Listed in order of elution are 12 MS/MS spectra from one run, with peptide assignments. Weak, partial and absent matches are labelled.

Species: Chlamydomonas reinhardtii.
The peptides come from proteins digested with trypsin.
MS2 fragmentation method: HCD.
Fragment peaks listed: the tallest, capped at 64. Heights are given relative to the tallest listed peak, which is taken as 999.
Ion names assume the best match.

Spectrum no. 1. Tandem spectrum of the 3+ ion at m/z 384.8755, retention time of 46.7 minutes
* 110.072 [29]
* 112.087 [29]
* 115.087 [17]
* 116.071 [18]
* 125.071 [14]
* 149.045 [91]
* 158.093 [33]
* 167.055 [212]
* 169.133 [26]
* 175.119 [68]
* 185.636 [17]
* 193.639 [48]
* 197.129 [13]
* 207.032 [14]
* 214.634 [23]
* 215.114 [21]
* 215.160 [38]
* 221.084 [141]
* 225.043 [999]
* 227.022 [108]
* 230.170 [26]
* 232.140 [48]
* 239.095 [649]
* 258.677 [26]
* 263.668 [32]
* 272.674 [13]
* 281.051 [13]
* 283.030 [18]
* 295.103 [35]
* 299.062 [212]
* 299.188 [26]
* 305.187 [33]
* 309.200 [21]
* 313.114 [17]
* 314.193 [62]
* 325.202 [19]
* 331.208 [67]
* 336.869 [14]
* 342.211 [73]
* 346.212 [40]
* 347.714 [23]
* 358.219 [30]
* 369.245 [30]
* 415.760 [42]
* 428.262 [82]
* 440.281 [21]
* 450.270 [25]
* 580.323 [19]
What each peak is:
immonium R-NH3 112.087
y1-NH3 158.093
y1 175.119
b1++ 193.639
y4++ 214.634
y2-NH3 215.114
tag ion 230.170
y2 232.140
b3-H2O++ 263.668
b3++ 272.674
b4-H3PO4++ 314.193
y3 331.208
y4 428.262
b2-NH3 440.281
Suggested sequence: [TMT6plex]-RAST[Phospho]PVGR
Estimated probability: 0.45
Other possibilities: [TMT6plex]-RAS[Phospho]TPVGR, probability 0.45
These differ only in where the modification sits.
Taxon: Chlamydomonas reinhardtii
Neutral mass: 1151.605 Da

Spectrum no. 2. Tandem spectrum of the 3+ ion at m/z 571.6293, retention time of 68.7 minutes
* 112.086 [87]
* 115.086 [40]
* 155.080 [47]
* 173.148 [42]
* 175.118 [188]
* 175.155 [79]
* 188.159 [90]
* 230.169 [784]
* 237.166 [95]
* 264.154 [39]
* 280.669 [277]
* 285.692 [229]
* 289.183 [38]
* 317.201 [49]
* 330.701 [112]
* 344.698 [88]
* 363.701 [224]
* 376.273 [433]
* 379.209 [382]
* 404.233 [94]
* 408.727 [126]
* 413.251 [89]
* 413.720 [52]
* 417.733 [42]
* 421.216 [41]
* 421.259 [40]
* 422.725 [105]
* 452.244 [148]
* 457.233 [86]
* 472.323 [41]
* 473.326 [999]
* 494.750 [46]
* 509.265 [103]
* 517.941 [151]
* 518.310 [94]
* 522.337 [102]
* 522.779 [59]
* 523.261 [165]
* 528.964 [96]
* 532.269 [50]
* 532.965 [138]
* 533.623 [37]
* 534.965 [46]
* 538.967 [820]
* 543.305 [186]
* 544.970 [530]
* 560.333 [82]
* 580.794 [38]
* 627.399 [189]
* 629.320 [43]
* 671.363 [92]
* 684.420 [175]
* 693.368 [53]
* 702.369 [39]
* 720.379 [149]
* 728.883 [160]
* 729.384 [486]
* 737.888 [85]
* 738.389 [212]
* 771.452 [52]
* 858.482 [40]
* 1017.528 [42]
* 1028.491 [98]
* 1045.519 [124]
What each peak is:
immonium R-NH3 112.086
int(GP) 155.080
tag ion 230.169
y2++ 237.166
b3++ 280.669
y3++ 285.692
b1 317.201
b4++ 344.698
y1 376.273
b5-H3PO4++ 379.209
b2 404.233
b6-H3PO4++ 422.725
y2 473.326
b8-H3PO4++ 494.750
b9-H3PO4++ 523.261
prec-H3PO4+++ 538.967
b3-NH3 543.305
b3 560.333
y4 627.399
b4-NH3 671.363
y5 684.420
y6 771.452
y7 858.482
b9-H3PO4 1045.519
Suggested sequence: [TMT6plex]-SSRQS[Phospho]SSGGPPK[TMT6plex]
Estimated probability: 0.99
Error: +0.0 ppm
Taxon: Chlamydomonas reinhardtii
Neutral mass: 1711.866 Da
Order taken from the database: none

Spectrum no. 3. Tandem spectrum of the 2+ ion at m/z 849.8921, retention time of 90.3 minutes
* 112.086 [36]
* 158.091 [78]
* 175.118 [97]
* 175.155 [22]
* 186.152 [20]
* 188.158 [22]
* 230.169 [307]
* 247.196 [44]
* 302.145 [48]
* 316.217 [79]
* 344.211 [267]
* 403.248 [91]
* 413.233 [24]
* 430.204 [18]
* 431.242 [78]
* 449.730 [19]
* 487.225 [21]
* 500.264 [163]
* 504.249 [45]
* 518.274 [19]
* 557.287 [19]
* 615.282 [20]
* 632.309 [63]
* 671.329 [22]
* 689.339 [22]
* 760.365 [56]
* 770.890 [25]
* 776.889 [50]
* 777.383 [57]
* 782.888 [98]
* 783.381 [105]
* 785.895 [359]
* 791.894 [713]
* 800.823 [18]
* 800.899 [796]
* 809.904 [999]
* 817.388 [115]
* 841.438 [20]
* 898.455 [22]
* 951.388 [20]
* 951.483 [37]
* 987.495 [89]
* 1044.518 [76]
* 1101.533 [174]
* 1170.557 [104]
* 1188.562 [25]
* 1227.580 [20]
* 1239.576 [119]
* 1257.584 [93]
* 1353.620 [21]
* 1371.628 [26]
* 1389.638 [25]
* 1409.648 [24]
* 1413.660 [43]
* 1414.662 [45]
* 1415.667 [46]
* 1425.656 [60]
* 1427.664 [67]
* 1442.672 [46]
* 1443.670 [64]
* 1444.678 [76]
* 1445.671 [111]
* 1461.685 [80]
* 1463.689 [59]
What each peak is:
immonium R-NH3 112.086
y1-NH3 158.091
y1 175.118
tag ion 230.169
y3-NH3 302.145
a1 316.217
b1 344.211
a2 403.248
b2-H2O 413.233
y5-NH3 430.204
b2 431.242
y6-NH3 487.225
b3-H3PO4 500.264
y6 504.249
b4-H3PO4 557.287
y8-NH3 615.282
y8 632.309
b6-H3PO4 671.329
y10 760.365
prec-H3PO4++ 800.899
y11 817.388
b8-H3PO4 841.438
b9-H3PO4 898.455
y13 987.495
y14 1044.518
y15 1101.533
y16-H3PO4 1170.557
y17-H3PO4 1257.584
Suggested sequence: [TMT6plex]-NSS[Phospho]GGGLGGAGAGGAGSR
Estimated probability: 0.90
Other possibilities: [TMT6plex]-NS[Phospho]SGGGLGGAGAGGAGSR, probability 0.10
These differ only in where the modification sits.
Error: +0.7 ppm
Taxon: Chlamydomonas reinhardtii
Neutral mass: 1697.770 Da
Order taken from the database: G6-L7, G9-A10, G11-A12, G13-S17

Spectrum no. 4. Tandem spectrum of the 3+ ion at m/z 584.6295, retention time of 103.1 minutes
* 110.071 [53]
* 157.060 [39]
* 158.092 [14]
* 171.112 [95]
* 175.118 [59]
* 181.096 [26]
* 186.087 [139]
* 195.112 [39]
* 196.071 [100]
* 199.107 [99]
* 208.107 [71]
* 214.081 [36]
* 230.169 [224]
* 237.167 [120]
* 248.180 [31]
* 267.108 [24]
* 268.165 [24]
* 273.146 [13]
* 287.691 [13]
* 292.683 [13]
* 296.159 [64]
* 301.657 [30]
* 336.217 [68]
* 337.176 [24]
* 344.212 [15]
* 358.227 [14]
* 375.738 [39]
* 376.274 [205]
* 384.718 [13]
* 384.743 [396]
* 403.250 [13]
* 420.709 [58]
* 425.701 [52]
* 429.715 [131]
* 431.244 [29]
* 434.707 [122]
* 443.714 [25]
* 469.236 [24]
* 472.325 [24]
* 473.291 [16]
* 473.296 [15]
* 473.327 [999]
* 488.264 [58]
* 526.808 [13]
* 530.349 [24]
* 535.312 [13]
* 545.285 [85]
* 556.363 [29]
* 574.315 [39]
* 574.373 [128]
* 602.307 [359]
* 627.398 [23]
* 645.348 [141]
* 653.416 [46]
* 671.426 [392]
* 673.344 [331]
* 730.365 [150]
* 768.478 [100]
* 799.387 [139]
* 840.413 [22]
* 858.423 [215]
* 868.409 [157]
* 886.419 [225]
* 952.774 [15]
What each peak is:
int(PT-CO) 171.112
int(PT-H2O) 181.096
int(GGA) 186.087
int(PP) 195.112
int(PT) 199.107
tag ion 230.169
y2++ 237.167
y3++ 287.691
int(PPT) 296.159
y4++ 336.217
b2 344.212
y5-H2O++ 375.738
y1 376.274
y5++ 384.743
a3 403.250
b3 431.244
y2 473.327
b4 488.264
b5 545.285
y3-H2O 556.363
a6 574.315
y3 574.373
b6 602.307
a7 645.348
y4-H2O 653.416
y4 671.426
b7 673.344
b8 730.365
y5 768.478
b9-H2O 799.387
b10-H3PO4 886.419
Suggested sequence: [TMT6plex]-GGSGGGAGSS[Phospho]PPTPK[TMT6plex]
Estimated probability: 0.50
Other possibilities: [TMT6plex]-GGSGGGAGS[Phospho]SPPTPK[TMT6plex], probability 0.45
These differ only in where the modification sits.
Neutral mass: 1750.867 Da

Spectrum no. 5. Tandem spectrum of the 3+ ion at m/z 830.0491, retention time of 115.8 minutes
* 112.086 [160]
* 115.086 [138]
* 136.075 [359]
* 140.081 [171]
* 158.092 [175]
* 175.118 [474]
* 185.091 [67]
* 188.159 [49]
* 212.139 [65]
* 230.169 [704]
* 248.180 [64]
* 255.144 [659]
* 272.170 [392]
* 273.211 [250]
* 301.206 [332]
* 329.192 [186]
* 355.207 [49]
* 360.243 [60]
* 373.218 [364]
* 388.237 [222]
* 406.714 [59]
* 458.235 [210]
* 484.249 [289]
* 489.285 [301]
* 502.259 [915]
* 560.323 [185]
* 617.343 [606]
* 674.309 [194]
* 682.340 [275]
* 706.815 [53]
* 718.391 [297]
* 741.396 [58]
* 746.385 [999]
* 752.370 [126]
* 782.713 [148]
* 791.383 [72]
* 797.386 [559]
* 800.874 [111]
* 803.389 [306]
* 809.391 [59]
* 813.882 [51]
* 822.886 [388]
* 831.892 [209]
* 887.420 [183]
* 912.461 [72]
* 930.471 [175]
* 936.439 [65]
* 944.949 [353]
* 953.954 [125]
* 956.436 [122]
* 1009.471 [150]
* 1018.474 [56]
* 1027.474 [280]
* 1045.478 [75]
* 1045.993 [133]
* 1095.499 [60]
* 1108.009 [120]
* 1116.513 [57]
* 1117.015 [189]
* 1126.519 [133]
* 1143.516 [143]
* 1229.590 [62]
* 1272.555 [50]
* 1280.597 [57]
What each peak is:
immonium R-NH3 112.086
immonium Y 136.075
y1-NH3 158.092
y1 175.118
int(PS) 185.091
tag ion 230.169
y2-NH3 255.144
y2 272.170
a1 273.211
b1 301.206
y3-H2O 355.207
a2 360.243
y3 373.218
b2 388.237
y4-H2O 484.249
b3 489.285
y4 502.259
b4 560.323
b5 617.343
y6 674.309
b11++ 682.340
a6 718.391
b6 746.385
b13-H3PO4++ 752.370
prec-H3PO4+++ 797.386
b14-H3PO4++ 809.391
y15-H3PO4++ 822.886
y8 887.420
b8-H2O 912.461
b8 930.471
b17-H3PO4++ 944.949
y9-H3PO4 956.436
b18-H3PO4++ 1009.471
y10-H3PO4 1027.474
y20-H3PO4++ 1045.478
Suggested sequence: [TMT6plex]-ASTAGEPSYNRAS[Phospho]NVGDETPR
Estimated probability: 0.99
Error: +1.0 ppm
Taxon: Chlamydomonas reinhardtii
Neutral mass: 2487.125 Da
Order taken from the database: P7-S8, Y9-R11, A12-S13, N14-V15, G16-D17

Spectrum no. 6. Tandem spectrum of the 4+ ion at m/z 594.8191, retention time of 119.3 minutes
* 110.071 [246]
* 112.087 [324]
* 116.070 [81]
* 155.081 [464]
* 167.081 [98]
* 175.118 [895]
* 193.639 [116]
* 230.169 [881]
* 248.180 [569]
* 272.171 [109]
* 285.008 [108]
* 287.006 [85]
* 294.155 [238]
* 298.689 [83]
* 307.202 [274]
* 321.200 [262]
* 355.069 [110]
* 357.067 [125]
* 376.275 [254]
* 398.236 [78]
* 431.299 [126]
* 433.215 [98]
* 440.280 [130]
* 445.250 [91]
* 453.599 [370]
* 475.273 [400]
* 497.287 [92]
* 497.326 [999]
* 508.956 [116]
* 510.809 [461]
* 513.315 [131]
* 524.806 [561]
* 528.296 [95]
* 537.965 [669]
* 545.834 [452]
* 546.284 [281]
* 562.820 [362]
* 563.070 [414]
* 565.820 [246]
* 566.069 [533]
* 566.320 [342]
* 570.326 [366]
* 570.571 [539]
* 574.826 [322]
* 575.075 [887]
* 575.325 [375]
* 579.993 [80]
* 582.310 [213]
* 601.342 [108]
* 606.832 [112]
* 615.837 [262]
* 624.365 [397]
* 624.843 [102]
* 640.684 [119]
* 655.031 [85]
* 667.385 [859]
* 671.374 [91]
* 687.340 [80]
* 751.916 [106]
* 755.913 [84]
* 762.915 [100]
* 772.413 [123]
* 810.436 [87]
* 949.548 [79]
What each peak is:
immonium R-NH3 112.087
y1 175.118
b1++ 193.639
tag ion 230.169
b4++ 321.200
b6++ 398.236
b2-NH3 440.280
b12+++ 453.599
b8++ 475.273
y5 513.315
b9++ 524.806
y13-H3PO4++ 615.837
b4-NH3 624.365
y7 667.385
Suggested sequence: [TMT6plex]-RAPSPGPGVPGRPSS[Phospho]PGPGAIR
Estimated probability: 0.80
Other possibilities: [TMT6plex]-RAPSPGPGVPGRPS[Phospho]SPGPGAIR, probability 0.10
These differ only in where the modification sits.
Taxon: Chlamydomonas reinhardtii
Neutral mass: 2375.247 Da

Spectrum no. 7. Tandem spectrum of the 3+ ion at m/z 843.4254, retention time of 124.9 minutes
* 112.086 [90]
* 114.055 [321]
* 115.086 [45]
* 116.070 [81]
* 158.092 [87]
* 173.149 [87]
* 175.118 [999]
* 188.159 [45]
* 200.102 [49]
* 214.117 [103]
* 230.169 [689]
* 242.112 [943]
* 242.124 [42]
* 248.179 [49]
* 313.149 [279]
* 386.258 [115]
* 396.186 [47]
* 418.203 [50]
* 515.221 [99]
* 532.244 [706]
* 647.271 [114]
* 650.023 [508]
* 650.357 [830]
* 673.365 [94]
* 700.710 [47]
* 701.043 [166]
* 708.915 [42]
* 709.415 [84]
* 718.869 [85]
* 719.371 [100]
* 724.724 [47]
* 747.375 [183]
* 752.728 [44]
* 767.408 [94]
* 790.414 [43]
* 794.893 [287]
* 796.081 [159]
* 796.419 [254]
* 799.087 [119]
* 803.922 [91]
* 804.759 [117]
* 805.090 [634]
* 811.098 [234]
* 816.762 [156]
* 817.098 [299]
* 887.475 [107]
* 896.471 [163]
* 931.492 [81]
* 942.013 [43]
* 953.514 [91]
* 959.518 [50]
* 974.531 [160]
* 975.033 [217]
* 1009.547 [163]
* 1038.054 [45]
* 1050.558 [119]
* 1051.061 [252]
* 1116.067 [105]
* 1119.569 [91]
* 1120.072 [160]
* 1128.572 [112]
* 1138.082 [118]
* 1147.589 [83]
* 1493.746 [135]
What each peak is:
immonium R-NH3 112.086
b1 114.055
y1-NH3 158.092
y1 175.118
a2 214.117
tag ion 230.169
b2 242.112
b3 313.149
b4-H2O 396.186
y3 418.203
y4-NH3 515.221
y4 532.244
y5 647.271
y10++ 718.869
y10++ isotope 719.371
y11++ 747.375
y13++ 974.531
y13++ isotope 975.033
b17-H3PO4++ 1128.572
y11 1493.746
Suggested sequence: [Acetyl]-AQATS[Phospho]PK[TMT6plex]GPATYK[TMT6plex]DNQDR
Estimated probability: 0.80
Other possibilities: [Acetyl]-AQAT[Phospho]SPK[TMT6plex]GPATYK[TMT6plex]DNQDR, probability 0.15
These differ only in where the modification sits.
Taxon: Chlamydomonas reinhardtii
Neutral mass: 2527.254 Da

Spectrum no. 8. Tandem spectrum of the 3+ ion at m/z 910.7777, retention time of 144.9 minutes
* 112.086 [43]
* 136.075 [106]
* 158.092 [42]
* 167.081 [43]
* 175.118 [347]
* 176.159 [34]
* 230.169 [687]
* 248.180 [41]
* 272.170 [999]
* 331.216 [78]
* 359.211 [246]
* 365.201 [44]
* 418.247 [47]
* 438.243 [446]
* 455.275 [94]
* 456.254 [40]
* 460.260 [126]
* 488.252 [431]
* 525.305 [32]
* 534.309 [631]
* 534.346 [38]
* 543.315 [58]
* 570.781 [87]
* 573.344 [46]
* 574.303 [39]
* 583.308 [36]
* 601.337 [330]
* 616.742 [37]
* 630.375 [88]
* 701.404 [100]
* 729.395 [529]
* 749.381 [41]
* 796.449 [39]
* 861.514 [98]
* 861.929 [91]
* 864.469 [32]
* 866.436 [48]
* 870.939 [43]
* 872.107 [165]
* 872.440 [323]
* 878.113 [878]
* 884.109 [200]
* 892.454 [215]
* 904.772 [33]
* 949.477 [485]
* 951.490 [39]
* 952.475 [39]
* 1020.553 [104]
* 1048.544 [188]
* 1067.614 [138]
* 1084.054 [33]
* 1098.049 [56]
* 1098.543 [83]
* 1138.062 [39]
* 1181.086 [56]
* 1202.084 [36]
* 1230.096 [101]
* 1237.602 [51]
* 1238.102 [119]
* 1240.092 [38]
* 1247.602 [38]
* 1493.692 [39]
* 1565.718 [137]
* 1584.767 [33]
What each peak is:
immonium R-NH3 112.086
immonium Y 136.075
y1-NH3 158.092
y1 175.118
tag ion 230.169
y2 272.170
a1 331.216
b1 359.211
y4-H3PO4 438.243
y6-H3PO4++ 455.275
a2 460.260
b2 488.252
y8-H3PO4++ 534.309
a3 573.344
b3 601.337
int(GTNK[TMT6plex]) 630.375
a4 701.404
b4 729.395
y12-H3PO4++ 749.381
y15-H3PO4++ 870.939
prec-H3PO4+++ 878.113
b5 892.454
prec-H2O+++ 904.772
b6 949.477
y16-H3PO4++ 952.475
a7 1020.553
b7 1048.544
y8-H3PO4 1067.614
b16++ 1098.049
b16++ isotope 1098.543
b17-NH3++ 1138.062
b18-H3PO4++ 1181.086
b12 1565.718
Suggested sequence: [TMT6plex]-EELQYGVSNSNDGTNK[TMT6plex]PS[Phospho]PR
Estimated probability: 0.95
Error: +1.8 ppm
Taxon: Chlamydomonas reinhardtii
Neutral mass: 2729.311 Da
Order taken from the database: S8-D12, G13-K16, P17-S18

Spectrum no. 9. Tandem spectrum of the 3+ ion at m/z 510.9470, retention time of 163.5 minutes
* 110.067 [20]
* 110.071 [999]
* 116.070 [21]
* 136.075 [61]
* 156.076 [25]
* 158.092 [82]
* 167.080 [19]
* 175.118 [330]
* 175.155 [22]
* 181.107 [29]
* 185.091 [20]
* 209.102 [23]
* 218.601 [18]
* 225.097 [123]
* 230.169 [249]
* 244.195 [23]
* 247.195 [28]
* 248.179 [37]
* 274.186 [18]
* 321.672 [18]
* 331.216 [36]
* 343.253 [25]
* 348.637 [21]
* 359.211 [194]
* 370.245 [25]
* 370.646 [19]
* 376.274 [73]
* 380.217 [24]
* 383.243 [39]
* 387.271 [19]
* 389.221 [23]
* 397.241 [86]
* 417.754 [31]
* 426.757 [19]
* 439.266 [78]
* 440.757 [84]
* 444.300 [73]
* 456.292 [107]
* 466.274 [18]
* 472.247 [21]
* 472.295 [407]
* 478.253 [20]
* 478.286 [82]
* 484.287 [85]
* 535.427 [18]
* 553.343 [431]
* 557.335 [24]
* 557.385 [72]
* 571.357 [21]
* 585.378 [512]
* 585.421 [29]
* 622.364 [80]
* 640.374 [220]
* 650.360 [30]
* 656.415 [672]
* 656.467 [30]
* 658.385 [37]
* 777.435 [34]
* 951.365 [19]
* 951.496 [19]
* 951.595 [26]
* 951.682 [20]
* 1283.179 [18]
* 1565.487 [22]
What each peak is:
immonium H 110.071
y1-NH3 158.092
int(SP-H2O) 167.080
y1 175.118
int(AH-CO) 181.107
int(SP) 185.091
int(AH) 209.102
int(HS) 225.097
tag ion 230.169
y2 274.186
a1 331.216
b1 359.211
y3-NH3 370.245
y3 387.271
y7-H3PO4++ 389.221
b5++ 397.241
b6++ 440.757
a2 444.300
y4-H3PO4 456.292
b2 472.295
prec-H3PO4+++ 478.286
y5-H3PO4 553.343
a3 557.385
b3 585.378
y6-H3PO4 640.374
b4 656.415
y7-H3PO4 777.435
Suggested sequence: [TMT6plex]-ELLAHSPS[Phospho]LVR
Estimated probability: 0.90
Other possibilities: [TMT6plex]-ELLAHS[Phospho]PSLVR, probability 0.05
These differ only in where the modification sits.
Error: +1.4 ppm
Taxon: Chlamydomonas reinhardtii
Neutral mass: 1529.819 Da
Order taken from the database: P7-S8

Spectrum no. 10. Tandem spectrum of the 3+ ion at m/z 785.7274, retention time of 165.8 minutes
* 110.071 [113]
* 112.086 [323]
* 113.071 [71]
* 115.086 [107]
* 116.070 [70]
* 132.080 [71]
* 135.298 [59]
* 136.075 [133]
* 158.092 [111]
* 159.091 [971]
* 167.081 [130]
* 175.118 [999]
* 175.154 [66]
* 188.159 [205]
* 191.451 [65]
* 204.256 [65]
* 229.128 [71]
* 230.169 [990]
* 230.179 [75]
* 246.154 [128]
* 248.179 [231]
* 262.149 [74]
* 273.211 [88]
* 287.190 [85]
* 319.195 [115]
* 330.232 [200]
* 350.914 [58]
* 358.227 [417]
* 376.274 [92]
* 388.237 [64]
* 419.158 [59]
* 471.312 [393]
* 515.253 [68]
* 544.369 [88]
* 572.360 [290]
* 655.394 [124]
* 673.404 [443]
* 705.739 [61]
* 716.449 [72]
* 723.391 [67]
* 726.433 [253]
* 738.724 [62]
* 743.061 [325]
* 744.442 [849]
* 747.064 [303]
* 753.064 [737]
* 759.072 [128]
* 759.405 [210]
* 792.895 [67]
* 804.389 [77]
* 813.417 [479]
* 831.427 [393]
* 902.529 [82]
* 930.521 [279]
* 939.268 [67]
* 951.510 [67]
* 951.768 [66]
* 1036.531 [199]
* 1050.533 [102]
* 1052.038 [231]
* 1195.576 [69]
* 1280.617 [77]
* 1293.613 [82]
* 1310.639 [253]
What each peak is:
immonium R-NH3 112.086
y1-NH3 158.092
immonium W 159.091
y1 175.118
y2-NH3 229.128
tag ion 230.169
y2 246.154
b1 287.190
a2 330.232
b2 358.227
b3 471.312
b4 572.360
b5-H2O 655.394
b5 673.404
a6 716.449
b6-H2O 726.433
b6 744.442
prec-H3PO4+++ 753.064
y16-H3PO4++ 792.895
y9-H2O 813.417
y9 831.427
a7 902.529
b7 930.521
Suggested sequence: [TMT6plex]-GALTTAWPSSS[Phospho]RPGSSVGTAR
Estimated probability: 0.40
Other possibilities: [TMT6plex]-GALTTAWPSS[Phospho]SRPGSSVGTAR, probability 0.25; [TMT6plex]-GALTTAWPS[Phospho]SSRPGSSVGTAR, probability 0.25
These differ only in where the modification sits.
Taxon: Chlamydomonas reinhardtii
Neutral mass: 2354.160 Da

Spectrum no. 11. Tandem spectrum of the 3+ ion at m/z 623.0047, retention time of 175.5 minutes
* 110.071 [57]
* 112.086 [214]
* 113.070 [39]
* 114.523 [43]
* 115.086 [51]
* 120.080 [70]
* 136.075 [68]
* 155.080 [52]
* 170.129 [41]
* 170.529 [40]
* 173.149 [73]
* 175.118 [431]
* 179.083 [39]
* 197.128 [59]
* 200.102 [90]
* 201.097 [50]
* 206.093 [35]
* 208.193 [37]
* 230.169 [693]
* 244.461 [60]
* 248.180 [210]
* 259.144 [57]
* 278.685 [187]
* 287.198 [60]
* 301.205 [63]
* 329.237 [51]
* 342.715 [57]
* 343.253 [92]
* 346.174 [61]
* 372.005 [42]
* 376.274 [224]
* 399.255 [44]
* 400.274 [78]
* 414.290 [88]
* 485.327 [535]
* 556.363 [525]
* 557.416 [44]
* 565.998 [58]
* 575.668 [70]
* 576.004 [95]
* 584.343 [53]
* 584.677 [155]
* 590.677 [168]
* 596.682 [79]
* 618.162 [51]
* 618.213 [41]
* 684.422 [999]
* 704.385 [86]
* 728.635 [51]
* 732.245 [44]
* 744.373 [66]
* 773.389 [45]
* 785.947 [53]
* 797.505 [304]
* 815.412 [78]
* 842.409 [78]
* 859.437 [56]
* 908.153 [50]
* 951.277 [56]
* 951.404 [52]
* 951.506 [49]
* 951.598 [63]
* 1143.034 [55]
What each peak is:
immonium R-NH3 112.086
y1 175.118
int(AQ) 200.102
tag ion 230.169
y4++ 259.144
b1 343.253
int(LLAT) 399.255
b2 414.290
b3 485.327
b4 556.363
b5 684.422
b6 797.505
y8-H3PO4 859.437
Suggested sequence: [TMT6plex]-IAAAQLLATTS[Phospho]GRER
Estimated probability: 0.55
Other possibilities: [TMT6plex]-IAAAQLLATT[Phospho]SGRER, probability 0.25; [TMT6plex]-IAAAQLLAT[Phospho]TSGRER, probability 0.20
These differ only in where the modification sits.
Taxon: Chlamydomonas reinhardtii
Neutral mass: 1865.992 Da

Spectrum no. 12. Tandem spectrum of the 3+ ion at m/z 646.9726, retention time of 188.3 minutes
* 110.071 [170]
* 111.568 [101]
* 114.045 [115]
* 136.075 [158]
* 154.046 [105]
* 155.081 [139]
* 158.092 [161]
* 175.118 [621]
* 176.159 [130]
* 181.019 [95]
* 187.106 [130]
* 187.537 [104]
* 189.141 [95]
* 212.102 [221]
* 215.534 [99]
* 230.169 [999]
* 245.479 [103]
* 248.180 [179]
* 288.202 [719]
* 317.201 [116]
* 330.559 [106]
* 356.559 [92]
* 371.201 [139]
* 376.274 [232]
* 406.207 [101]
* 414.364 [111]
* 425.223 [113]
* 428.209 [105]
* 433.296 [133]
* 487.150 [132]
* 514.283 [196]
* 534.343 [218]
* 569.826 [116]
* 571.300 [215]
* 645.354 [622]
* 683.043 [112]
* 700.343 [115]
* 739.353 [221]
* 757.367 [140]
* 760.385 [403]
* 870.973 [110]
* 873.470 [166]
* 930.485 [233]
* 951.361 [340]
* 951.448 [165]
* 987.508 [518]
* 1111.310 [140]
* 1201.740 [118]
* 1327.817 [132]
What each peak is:
int(GP) 155.081
y1-NH3 158.092
y1 175.118
int(GPG) 212.102
tag ion 230.169
y2 288.202
b1 317.201
b4-H3PO4 514.283
y5 645.354
b6-H3PO4 700.343
b7-H3PO4 757.367
y6 760.385
y7 873.470
y8 930.485
y9 987.508
Suggested sequence: [TMT6plex]-SS[Phospho]GAGEGPGGLDVEELR
Estimated probability: 0.95
Error: +1.3 ppm
Taxon: Chlamydomonas reinhardtii
Neutral mass: 1937.896 Da
Order taken from the database: S2-P8, V13-E15